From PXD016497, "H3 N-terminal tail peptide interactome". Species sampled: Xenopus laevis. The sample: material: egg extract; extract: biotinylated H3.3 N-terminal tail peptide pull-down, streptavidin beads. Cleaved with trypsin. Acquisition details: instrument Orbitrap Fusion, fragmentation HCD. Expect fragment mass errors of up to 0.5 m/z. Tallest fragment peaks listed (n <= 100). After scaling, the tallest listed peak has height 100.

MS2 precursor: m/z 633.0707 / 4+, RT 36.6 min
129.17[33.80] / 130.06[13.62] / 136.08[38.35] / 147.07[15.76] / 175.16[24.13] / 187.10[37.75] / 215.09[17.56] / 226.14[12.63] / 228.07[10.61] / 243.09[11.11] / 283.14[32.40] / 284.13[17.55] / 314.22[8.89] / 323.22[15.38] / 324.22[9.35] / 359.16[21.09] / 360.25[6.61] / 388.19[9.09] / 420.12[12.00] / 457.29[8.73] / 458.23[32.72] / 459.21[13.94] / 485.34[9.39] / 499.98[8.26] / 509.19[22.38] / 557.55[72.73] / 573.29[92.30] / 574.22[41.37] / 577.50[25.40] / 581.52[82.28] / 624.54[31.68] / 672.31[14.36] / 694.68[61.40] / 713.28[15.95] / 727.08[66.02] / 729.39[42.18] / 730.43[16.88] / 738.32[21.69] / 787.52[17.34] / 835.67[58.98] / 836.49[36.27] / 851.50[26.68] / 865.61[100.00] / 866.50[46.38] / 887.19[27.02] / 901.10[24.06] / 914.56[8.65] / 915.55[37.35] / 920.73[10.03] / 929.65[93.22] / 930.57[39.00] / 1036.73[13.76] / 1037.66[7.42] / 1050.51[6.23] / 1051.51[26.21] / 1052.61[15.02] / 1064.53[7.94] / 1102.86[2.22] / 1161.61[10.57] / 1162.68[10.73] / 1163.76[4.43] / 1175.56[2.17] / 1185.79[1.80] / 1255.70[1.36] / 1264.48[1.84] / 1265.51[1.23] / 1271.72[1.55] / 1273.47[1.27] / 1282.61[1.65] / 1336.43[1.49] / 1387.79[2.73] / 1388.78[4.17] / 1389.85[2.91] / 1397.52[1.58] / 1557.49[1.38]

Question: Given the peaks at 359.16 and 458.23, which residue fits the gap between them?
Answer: Subtraction gives 99.07, which matches the residue mass of valine (V) (99.07).

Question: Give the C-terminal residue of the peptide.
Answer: R, arginine.

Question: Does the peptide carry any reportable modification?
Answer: Yes, namely acetylation on the N-terminus.

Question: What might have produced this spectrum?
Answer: (ac)-SAAHRPVERDGAYYGGAGVDVLAR (secure)

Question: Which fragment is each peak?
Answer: 136.08 -> immonium Y, 175.16 -> y(1), 228.07 -> y(2)-H2O, 283.14 -> b(5) 2+, 359.16 -> y(3), 360.25 -> y(3) M+1, 458.23 -> y(4), 459.21 -> y(4) M+1, 573.29 -> y(5), 574.22 -> y(5) M+1, 577.50 -> b(16) 3+, 581.52 -> b(10) 2+, 672.31 -> y(6), 727.08 -> b(13) 2+, 729.39 -> y(7), 730.43 -> y(7) M+1, 865.61 -> b(16) 2+, 901.10 -> b(17) 2+, 914.56 -> y(10), 929.65 -> b(18) 2+, 1036.73 -> b(20) 2+, 1161.61 -> b(10)

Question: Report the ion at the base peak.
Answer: Ion b(16) 2+ is the peak at m/z 865.61: the first 16 residues (SAAHRPVERDGAYYGG), charge 2+.

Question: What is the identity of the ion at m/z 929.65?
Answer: The peak at m/z 929.65 is b(18) 2+: the first 18 residues (SAAHRPVERDGAYYGGAG), charge 2+.